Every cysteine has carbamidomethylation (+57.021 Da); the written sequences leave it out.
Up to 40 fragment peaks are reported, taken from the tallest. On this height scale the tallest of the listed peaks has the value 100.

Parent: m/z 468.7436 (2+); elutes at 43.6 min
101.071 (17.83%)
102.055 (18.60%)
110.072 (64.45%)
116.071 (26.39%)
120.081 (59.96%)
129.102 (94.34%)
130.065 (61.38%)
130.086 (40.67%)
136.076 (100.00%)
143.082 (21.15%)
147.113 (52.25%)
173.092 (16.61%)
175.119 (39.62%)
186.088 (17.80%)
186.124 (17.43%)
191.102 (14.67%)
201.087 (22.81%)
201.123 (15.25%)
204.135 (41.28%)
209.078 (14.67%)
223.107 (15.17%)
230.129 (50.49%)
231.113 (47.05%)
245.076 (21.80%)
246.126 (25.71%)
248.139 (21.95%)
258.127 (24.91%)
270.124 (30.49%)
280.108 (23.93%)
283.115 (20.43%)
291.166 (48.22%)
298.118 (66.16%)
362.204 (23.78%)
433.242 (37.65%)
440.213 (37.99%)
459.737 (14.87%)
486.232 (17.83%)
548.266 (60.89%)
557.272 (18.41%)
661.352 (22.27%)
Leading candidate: QFIDAASGK [near certain, 99%]
Modified residues: none
Calculated monoisotopic mass: 935.4712 Da
Explained intensity: 45%
Bond coverage: 7 of 8
Termini: one end was not made by the enzyme
Order not fixed by the main ion series: Q1-F2
Peak annotations:
| m/z | ion |
|---|---|
| 101.071 | a1 |
| 120.081 | imm(F) |
| 129.102 | y1-H2O |
| 130.086 | y1-NH3 |
| 147.113 | y1 |
| 173.092 | y4-NH3^2 |
| 186.124 | y2-H2O |
| 204.135 | y2 |
| 248.139 | a2 |
| 258.127 | b2-H2O |
| 291.166 | y3 |
| 362.204 | y4 |
| 433.242 | y5 |
| 459.737 | p-H2O^2 |
| 486.232 | b4-H2O |
| 548.266 | y6 |
| 557.272 | b5-H2O |
| 661.352 | y7 |

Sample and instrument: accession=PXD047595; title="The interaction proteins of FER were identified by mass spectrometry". The sample under study is from Arabidopsis thaliana. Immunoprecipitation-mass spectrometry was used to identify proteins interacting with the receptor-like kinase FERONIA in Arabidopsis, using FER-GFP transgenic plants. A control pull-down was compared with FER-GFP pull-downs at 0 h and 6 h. Sample conditions: genotype: FER-GFP transgenic; treatment: FER-GFP pull-down. The peptides result from digestion with trypsin. Setup: Q Exactive Plus, HCD.